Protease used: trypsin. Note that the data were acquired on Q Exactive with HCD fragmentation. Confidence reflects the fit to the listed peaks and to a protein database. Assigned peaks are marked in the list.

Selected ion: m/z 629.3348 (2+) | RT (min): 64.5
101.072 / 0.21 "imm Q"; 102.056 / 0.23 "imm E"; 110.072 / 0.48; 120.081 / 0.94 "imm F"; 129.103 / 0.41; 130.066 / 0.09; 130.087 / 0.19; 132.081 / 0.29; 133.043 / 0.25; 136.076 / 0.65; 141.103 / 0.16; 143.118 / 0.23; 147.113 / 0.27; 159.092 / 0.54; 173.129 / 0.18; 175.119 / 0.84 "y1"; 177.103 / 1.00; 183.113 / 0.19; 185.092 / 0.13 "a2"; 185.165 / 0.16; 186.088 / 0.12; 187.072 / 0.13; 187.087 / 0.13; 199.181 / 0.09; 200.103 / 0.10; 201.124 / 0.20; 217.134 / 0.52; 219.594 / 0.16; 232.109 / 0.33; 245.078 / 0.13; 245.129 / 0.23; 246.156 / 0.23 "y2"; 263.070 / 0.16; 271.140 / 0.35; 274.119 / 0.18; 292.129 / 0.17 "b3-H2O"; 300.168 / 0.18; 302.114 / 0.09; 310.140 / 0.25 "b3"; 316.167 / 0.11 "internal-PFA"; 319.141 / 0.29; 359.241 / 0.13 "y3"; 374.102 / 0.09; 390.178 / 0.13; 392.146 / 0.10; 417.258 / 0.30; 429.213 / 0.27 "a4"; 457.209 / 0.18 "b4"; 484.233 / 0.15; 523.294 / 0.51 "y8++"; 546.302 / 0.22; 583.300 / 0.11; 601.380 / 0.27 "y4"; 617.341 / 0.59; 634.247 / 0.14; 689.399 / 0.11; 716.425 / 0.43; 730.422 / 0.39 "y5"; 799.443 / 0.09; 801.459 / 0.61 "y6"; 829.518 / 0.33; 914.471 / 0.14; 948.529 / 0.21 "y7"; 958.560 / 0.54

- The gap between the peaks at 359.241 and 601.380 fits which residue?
  The separation is 242.139, consistent with lysine (K) with a diglycine remnant of ubiquitin at residue mass 242.138.

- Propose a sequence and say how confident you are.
  [Gln->pyro-Glu]-QTPFAEK[GG]LAR 99%

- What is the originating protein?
  MAP kinase-activating death domain protein (MADD, Q8WXG6), residues 535 to 544.